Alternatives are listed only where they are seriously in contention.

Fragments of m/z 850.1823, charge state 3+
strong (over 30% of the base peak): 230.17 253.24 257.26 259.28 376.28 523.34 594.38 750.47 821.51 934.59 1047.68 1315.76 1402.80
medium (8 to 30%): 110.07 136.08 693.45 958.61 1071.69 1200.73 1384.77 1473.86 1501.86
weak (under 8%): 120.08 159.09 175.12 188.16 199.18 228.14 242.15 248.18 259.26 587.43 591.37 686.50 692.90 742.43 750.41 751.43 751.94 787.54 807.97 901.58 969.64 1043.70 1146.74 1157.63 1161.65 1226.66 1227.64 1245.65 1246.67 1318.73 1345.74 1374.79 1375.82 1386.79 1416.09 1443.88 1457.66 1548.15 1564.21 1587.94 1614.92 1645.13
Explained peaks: 376.28 is y1 +K[TMT6plex] | 523.34 is y2 +F | 594.38 is y3 +A | 693.45 is y4 +V | 750.47 is y5 +G | 821.51 is y6 +A | 934.59 is y7 +I | 1047.68 is y8 +L | 1146.74 is y9 +V | 587.43 is b1 +[TMT6plex]-K[TMT6plex] | 686.50 is b2 +V | 787.54 is b3 +T | 901.58 is b5 +GG | 958.61 is b6 +G | 1071.69 is b7 +L | 1200.73 is b8 +E | 1315.76 is b9 +D | 1402.80 is b10 +S | 1501.86 is b11 +V | 807.97 is b12²⁺ +L | 1384.77 is b10-H2O | 692.90 is b10-H2O²⁺ | 742.43 is b11-H2O²⁺ | 1043.70 is a7 | 1374.79 is a10 | 1473.86 is a11 | 228.14 is int GGL | 242.15 is int IAG | 120.08 is F immonium | 230.17 is whole tag
Match: [TMT6plex]-K[TMT6plex]VTGGGLEDSVLIAGVAFK[TMT6plex]
Est. probability: 0.99
Elemental formula: C108[13C]12H201N24[15N]3O32
Calculated monoisotopic mass: 2547.5245 Da
Error: +0.2 ppm
Protein match: T-complex protein 1 subunit eta (MGAL_10B032682, A0A8B6BET1)
Location: 205-223
Organism: Mytilus galloprovincialis
Residues whose order the peaks leave open: none

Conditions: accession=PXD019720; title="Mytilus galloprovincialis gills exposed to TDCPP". The analysed material came from Mytilus galloprovincialis. Conditions of this sample: run type: fraction series; material: gills; mixed conditions: control, solvent control (acetone) and TDCPP 10 µg/L at 7 and 28 days; extract: high pH reversed-phase peptide fraction; fraction: fraction 7. The peptides come from proteins digested with trypsin. Tandem mass spectra were obtained on LTQ Orbitrap Elite.